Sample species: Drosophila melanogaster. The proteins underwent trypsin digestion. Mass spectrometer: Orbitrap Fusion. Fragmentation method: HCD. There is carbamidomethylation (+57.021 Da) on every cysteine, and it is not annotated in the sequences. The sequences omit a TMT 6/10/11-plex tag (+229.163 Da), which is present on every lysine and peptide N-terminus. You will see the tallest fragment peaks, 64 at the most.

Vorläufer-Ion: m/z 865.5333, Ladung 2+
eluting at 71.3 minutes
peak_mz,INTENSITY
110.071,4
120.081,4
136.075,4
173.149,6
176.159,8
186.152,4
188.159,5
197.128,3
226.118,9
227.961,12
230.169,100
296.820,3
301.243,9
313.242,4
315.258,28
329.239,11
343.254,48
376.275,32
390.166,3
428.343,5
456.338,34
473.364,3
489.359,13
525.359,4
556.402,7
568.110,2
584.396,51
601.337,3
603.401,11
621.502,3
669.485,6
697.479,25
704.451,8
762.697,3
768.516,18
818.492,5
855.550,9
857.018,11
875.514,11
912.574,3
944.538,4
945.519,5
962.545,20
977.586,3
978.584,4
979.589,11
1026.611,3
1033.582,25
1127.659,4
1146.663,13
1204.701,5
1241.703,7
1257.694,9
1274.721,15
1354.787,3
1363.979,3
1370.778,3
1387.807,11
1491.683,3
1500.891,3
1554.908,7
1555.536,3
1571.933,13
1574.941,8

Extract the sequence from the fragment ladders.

The precursor has m/z 865.5333 and charge 2+, which gives a neutral mass of 1729.052 Da.

y series, C-terminal residue first, counted from water plus a proton (19.018):
y1 376.275: +357.257 = K(+229.16)
y2 489.359: +113.084 = L/I
y3 603.401: +114.042 = N
y4 704.451: +101.050 = T
y5 818.492: +114.041 = N
y6 875.514: +57.022 = G
y7 962.545: +87.031 = S
y8 1033.582: +71.037 = A
y9 1146.663: +113.081 = L/I
y10 1274.721: +128.058 = Q
y11 1387.807: +113.086 = L/I
Intact peptide (MH+) less the final y ion: 342.25 = L/I with the terminal +229.16

Reading the b ions from the N-terminus, with a proton (1.007) as the start:
b1 343.254: +342.247 = L/I with the terminal +229.16
b2 456.338: +113.084 = L/I
b3 584.396: +128.058 = Q
b4 697.479: +113.083 = L/I
b5 768.516: +71.037 = A
b6 855.550: +87.034 = S
b7 912.574: +57.024 = G
b8 1026.611: +114.037 = N
b9 1127.659: +101.048 = T
b10 1241.703: +114.044 = N
b11 1354.787: +113.084 = L/I
Last b ion to MH+ minus water: 357.26 = K(+229.16)

LIQLASGNTNLK is the matched peptide, and its calculated mass is 1729.050 Da. These steps cannot tell L from I.

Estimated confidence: 0.99
Matched peaks: 230.17 tag ion; 315.26 a(1); 343.25 b(1); 376.28 y(1); 428.34 a(2); 456.34 b(2); 489.36 y(2); 556.40 a(3); 584.40 b(3); 603.40 y(3); 669.49 a(4); 697.48 b(4); 704.45 y(4); 768.52 b(5); 818.49 y(5); 855.55 b(6); 857.02 p-NH3++; 875.51 y(6); 912.57 b(7); 944.54 y(7)-H2O; 945.52 y(7)-NH3; 962.55 y(7); 1026.61 b(8); 1033.58 y(8); 1127.66 b(9); 1146.66 y(9); 1241.70 b(10); 1257.69 y(10)-NH3; 1274.72 y(10); 1354.79 b(11); 1370.78 y(11)-NH3; 1387.81 y(11)